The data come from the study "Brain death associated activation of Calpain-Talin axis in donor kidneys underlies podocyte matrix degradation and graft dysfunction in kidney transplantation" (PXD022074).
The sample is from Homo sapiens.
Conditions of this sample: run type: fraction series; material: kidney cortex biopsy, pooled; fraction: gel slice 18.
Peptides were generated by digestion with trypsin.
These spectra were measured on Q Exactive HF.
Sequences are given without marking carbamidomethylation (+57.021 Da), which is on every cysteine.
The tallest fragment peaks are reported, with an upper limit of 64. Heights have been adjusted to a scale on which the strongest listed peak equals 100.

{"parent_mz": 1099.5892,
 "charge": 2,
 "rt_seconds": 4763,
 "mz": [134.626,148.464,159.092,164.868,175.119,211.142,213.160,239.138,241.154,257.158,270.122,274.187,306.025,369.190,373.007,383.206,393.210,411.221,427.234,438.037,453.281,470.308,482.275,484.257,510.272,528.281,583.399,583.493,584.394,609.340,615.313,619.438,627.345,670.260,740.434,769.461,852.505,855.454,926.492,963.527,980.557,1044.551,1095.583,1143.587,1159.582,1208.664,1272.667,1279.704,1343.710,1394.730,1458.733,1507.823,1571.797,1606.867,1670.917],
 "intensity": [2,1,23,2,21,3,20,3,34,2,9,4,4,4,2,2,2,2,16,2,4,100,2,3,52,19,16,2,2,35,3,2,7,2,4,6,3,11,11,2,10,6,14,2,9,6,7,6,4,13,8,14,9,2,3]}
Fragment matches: 175.12: y1 +R | 274.19: y2 +V | 470.31: y4 +PV | 583.40: y5 +L | 769.46: y6 +W | 1044.55: y8 +QM[+15.9949] | 1159.58: y9 +D | 1272.67: y10 +I | 1343.71: y11 +A | 1458.73: y12 +D | 1571.80: y13 +L | 1670.92: y14 +V | 241.15: b2 +[+26.0157]-TL | 427.23: b3 +W | 528.28: b4 +T | 627.35: b5 +V | 740.43: b6 +L | 855.45: b7 +D | 926.49: b8 +A | 257.16: y2-17 | 453.28: y4-17 | 852.51: y7-64 | 1279.70: y11-64 | 1394.73: y12-64 | 1507.82: y13-64 | 510.27: b4-18 | 609.34: b5-18 | 213.16: a2 | 211.14: int. LP | 159.09: immonium W
Proposed peptide: [+26.0157]-TLWTVLDAIDQM[+15.9949]WLPVVR
Conf.: high
Matched intensity: 84%
Backbone bonds with an ion: 14 of 17
Measured neutral mass: 2197.164 Da
Order not shown by the fragments: T1-L2, Q11-M12, P15-V16